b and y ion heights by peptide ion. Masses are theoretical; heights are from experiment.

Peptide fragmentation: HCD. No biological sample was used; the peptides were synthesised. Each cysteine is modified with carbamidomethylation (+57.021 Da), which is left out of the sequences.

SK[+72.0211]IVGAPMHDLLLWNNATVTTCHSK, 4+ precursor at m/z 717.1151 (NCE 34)
[147.113]=0.09 = y1 | [201.123]=0.12 = b3(2+) | [234.145]=0.04 = y2 | [288.155]=1.00 = b2 | [316.645]=0.04 = y5(2+)
[371.204]=0.11 = y3 | [401.239]=0.39 = b3 | [500.308]=0.06 = b4 | [611.318]=0.04 = b11(2+) | [628.366]=0.03 = b6
[667.860]=0.09 = b12(2+) | [714.347]=0.03 = y18(3+) | [724.403]=0.03 = b13(2+) | [817.442]=0.05 = b14(2+) | [822.912]=0.05 = y14(2+)
[936.967]=0.07 = y16(2+) | [1017.527]=0.02 = b18(2+) | [1221.630]=0.04 = b11 | [1232.569]=0.03 = y11 | [1334.714]=0.11 = b12
[1447.798]=0.10 = b13

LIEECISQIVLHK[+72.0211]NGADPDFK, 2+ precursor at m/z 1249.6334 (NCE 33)
[147.113]=0.21 = y1 | [227.175]=0.18 = b2 | [294.181]=0.69 = y2 | [356.218]=0.14 = b3 | [409.208]=0.13 = y3
[485.261]=0.11 = b4 | [506.261]=1.00 = y4 | [863.389]=0.18 = y8 | [1200.564]=0.20 = y10 | [1313.648]=0.21 = y11
[1740.891]=0.17 = y15

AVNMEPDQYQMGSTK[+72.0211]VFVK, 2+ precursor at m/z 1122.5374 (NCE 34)
[147.113]=0.36 = y1 | [171.113]=0.21 = b2 | [246.181]=0.09 = y2 | [285.156]=1.00 = b3 | [393.250]=0.20 = y3
[793.482]=0.12 = y6 | [880.514]=0.11 = y7 | [937.535]=0.34 = y8 | [1068.576]=0.33 = y9 | [1196.634]=0.10 = y10
[1359.698]=0.21 = y11 | [1699.836]=0.42 = y14

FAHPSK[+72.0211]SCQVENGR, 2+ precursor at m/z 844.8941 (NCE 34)
[175.119]=0.09 = y1 | [219.113]=0.01 = b2 | [232.140]=0.04 = y2 | [346.183]=0.14 = y3 | [356.172]=1.00 = b3
[453.224]=0.02 = b4 | [475.226]=0.07 = y4 | [540.257]=0.02 = b5 | [574.294]=0.05 = y5 | [702.353]=0.04 = y6
[740.373]=0.03 = b6 | [827.405]=0.02 = b7

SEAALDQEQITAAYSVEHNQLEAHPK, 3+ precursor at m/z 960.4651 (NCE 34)
[147.113]=0.10 = y1 | [217.082]=0.71 = b2 | [244.166]=0.49 = y2 | [288.119]=1.00 = b3 | [359.156]=0.47 = b4
[381.224]=0.12 = y3 | [452.262]=0.10 = y4 | [472.240]=0.07 = b5 | [694.388]=0.05 = y6 | [694.849]=0.06 = y12(2+)
[715.326]=0.04 = b7 | [776.381]=0.08 = y13(2+) | [811.900]=0.05 = y14(2+) | [844.368]=0.05 = b8 | [847.418]=0.05 = y15(2+)
[897.942]=0.21 = y16(2+) | [936.490]=0.14 = y8 | [954.484]=0.17 = y17(2+) | [1018.513]=0.07 = y18(2+) | [1073.549]=0.24 = y9
[1083.035]=0.12 = y19(2+) | [1147.064]=0.08 = y20(2+) | [1202.591]=0.23 = y10 | [1204.578]=0.25 = y21(2+) | [1301.660]=0.11 = y11
[1388.692]=0.28 = y12 | [1551.755]=0.26 = y13 | [1622.792]=0.14 = y14 | [1693.829]=0.11 = y15 | [1794.877]=0.13 = y16
[1907.961]=0.05 = y17

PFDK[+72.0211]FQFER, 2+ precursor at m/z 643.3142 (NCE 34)
[175.119]=0.76 = y1 | [245.128]=0.15 = b2 | [304.162]=0.09 = y2 | [360.155]=0.26 = b3 | [451.230]=0.14 = y3
[463.740]=0.03 = y6(2+) | [560.271]=0.10 = b4 | [579.289]=0.26 = y4 | [707.340]=0.04 = b5 | [726.357]=0.47 = y5
[926.473]=0.48 = y6 | [1041.500]=1.00 = y7 | [1188.568]=0.70 = y8

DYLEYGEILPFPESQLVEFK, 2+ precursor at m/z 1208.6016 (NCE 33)
[147.113]=0.07 = y1 | [279.098]=0.52 = b2 | [294.181]=0.13 = y2 | [392.182]=0.34 = b3 | [423.224]=0.07 = y3
[521.224]=0.30 = b4 | [522.292]=0.09 = y4 | [635.376]=0.10 = y5 | [684.288]=0.07 = b5 | [741.309]=0.12 = b6
[763.435]=0.05 = y6 | [850.467]=0.14 = y7 | [870.352]=0.24 = b7 | [983.436]=0.08 = b8 | [1076.562]=0.57 = y9
[1223.631]=0.08 = y10 | [1320.683]=1.00 = y11 | [1433.767]=0.34 = y12 | [1546.852]=0.07 = y13 | [1732.916]=0.06 = y15

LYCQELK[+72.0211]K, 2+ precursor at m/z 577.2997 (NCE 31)
[147.113]=0.82 = y1 | [277.155]=0.71 = b2 | [295.181]=0.01 = y4(2+) | [347.229]=1.00 = y2 | [460.313]=0.39 = y3
[520.758]=0.06 = y7(2+) | [589.356]=0.67 = y4 | [717.414]=0.78 = y5 | [807.371]=0.01 = b6 | [1040.508]=0.02 = y7

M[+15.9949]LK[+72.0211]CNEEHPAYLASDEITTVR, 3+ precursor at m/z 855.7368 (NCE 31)
[175.119]=1.00 = y1 | [261.127]=0.09 = b2 | [375.235]=0.02 = y3 | [461.243]=0.17 = b3 | [476.283]=0.05 = y4
[565.734]=0.01 = b8(2+) | [589.367]=0.05 = y5 | [718.409]=0.13 = y6 | [851.426]=0.01 = y15(2+) | [915.947]=0.01 = y16(2+)
[920.468]=0.10 = y8 | [972.969]=0.06 = y17(2+) | [988.922]=0.01 = b16(2+) | [991.505]=0.08 = y9 | [1104.589]=0.07 = y10
[1267.653]=0.03 = y11 | [1338.690]=0.02 = y12 | [1435.743]=0.06 = y13

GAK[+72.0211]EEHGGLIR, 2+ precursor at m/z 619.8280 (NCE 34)
[129.066]=0.07 = b2 | [175.119]=0.32 = y1 | [288.203]=0.07 = y2 | [326.698]=0.14 = y6(2+) | [329.182]=0.61 = b3
[391.219]=0.04 = y7(2+) | [401.287]=0.03 = y3 | [419.688]=0.01 = b8(2+) | [455.741]=0.08 = y8(2+) | [458.225]=0.12 = b4
[458.309]=0.14 = y4 | [476.230]=0.02 = b9(2+) | [515.330]=0.79 = y5 | [555.799]=0.66 = y9(2+) | [587.267]=0.03 = b5
[591.317]=0.16 = y10(2+) | [652.389]=0.84 = y6 | [724.326]=0.12 = b6 | [781.348]=0.05 = b7 | [781.432]=0.72 = y7
[838.369]=0.05 = b8 | [910.474]=1.00 = y8 | [951.453]=0.11 = b9 | [1064.537]=0.08 = b10 | [1110.590]=0.16 = y9

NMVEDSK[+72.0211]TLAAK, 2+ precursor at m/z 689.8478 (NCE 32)
[147.113]=0.29 = y1 | [218.150]=0.14 = y2 | [246.091]=1.00 = b2 | [289.187]=0.23 = y3 | [345.159]=0.65 = b3
[352.221]=0.01 = y6(2+) | [395.737]=0.01 = y7(2+) | [402.271]=0.10 = y4 | [474.202]=0.07 = b4 | [503.319]=0.16 = y5
[517.772]=0.01 = y9(2+) | [567.306]=0.02 = y10(2+) | [581.276]=0.01 = b10(2+) | [589.229]=0.02 = b5 | [676.261]=0.01 = b6
[703.435]=0.06 = y6 | [790.467]=0.24 = y7 | [876.377]=0.01 = b7 | [905.494]=0.54 = y8 | [977.424]=0.03 = b8
[1034.536]=0.93 = y9 | [1133.605]=0.59 = y10 | [1232.583]=0.01 = b11 | [1264.645]=0.02 = y11

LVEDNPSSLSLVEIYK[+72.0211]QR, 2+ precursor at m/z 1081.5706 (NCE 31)
[175.119]=0.37 = y1 | [213.160]=0.49 = b2 | [303.178]=0.54 = y2 | [342.202]=0.27 = b3 | [457.229]=0.28 = b4
[503.294]=0.60 = y3 | [571.272]=0.28 = b5 | [666.357]=0.50 = y4 | [668.325]=0.01 = b6 | [755.357]=0.11 = b7
[779.441]=0.36 = y5 | [796.438]=0.09 = y13(2+) | [908.484]=0.71 = y6 | [930.485]=0.02 = b16(2+) | [955.473]=0.17 = b9
[1007.552]=1.00 = y7 | [1042.505]=0.24 = b10 | [1120.636]=0.32 = y8 | [1155.589]=0.02 = b11 | [1207.668]=0.76 = y9
[1254.658]=0.08 = b12 | [1320.752]=0.22 = y10 | [1407.784]=0.22 = y11 | [1494.816]=0.02 = y12 | [1591.869]=0.23 = y13

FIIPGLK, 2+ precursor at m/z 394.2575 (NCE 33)
[147.113]=0.12 = y1 | [207.639]=0.02 = y4(2+) | [260.197]=0.12 = y2 | [261.160]=0.18 = b2 | [317.218]=0.15 = y3
[414.271]=1.00 = y4 | [527.355]=0.37 = y5 | [640.439]=0.05 = y6

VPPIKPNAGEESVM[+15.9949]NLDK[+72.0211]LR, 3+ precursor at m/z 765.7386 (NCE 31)
[175.119]=1.00 = y1 | [197.128]=0.67 = b2 | [288.203]=0.17 = y2 | [294.181]=0.08 = b3 | [302.177]=0.24 = y4(2+)
[407.265]=0.01 = b4 | [409.250]=0.04 = b8(2+) | [488.319]=0.22 = y3 | [489.258]=0.13 = y7(2+) | [535.360]=0.02 = b5
[538.792]=0.13 = y8(2+) | [582.308]=0.13 = y9(2+) | [603.346]=0.51 = y4 | [610.320]=0.10 = b12(2+) | [716.430]=0.04 = y5
[775.380]=0.08 = y13(2+) | [790.393]=0.11 = b15(2+) | [830.473]=0.39 = y6 | [880.928]=0.11 = y15(2+) | [944.975]=0.03 = y16(2+)
[977.508]=0.26 = y7 | [1050.044]=0.50 = y18(2+) | [1076.577]=0.10 = y8 | [1132.600]=0.03 = b11 | [1163.609]=0.02 = y9
[1219.632]=0.02 = b12 | [1465.736]=0.02 = b14 | [1760.848]=0.12 = y15